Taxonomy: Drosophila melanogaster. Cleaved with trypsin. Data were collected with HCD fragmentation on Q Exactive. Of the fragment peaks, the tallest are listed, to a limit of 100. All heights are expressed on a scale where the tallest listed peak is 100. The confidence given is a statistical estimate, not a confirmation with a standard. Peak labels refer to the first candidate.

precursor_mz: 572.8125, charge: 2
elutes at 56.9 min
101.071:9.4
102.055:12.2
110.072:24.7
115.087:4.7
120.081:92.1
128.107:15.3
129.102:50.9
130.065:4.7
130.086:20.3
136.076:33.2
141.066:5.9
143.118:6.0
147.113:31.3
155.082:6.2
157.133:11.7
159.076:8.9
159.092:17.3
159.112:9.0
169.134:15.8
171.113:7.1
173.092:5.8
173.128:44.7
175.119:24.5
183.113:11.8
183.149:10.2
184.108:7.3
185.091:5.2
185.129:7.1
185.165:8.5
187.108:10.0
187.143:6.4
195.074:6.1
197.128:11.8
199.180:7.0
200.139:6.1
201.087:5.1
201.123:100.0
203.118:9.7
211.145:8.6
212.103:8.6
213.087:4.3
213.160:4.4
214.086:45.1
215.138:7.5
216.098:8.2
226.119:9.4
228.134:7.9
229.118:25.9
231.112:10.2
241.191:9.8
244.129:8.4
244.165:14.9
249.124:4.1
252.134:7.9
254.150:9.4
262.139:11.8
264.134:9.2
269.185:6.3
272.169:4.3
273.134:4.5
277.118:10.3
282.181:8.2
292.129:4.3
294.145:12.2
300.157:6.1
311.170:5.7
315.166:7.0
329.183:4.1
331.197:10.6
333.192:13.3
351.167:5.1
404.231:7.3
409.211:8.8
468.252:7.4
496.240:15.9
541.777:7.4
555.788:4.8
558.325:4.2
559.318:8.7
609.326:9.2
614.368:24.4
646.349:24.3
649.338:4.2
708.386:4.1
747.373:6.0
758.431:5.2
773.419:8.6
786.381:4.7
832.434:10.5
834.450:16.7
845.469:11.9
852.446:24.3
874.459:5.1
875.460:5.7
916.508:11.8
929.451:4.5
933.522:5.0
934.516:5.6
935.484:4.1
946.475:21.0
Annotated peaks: y1-H2O = 129.102, y1-NH3 = 130.086, y1 = 147.113, a2 = 201.123, b2 = 229.118, y2 = 244.165, b3 = 300.157, y3 = 331.197, y5 = 558.325, y8 = 845.469, y9 = 916.508
Likeliest peptide: DLASSLNLSPK (confidence 95%)
PTMs: none
Elemental formula: C49H85N13O18
Monoisotopic mass: 1143.6136 Da
Bond coverage: 6 of 10
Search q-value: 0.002
Neutral mass: 1143.610 Da
Stretches of unproven order: D1-L2, S4-L6, N7-L8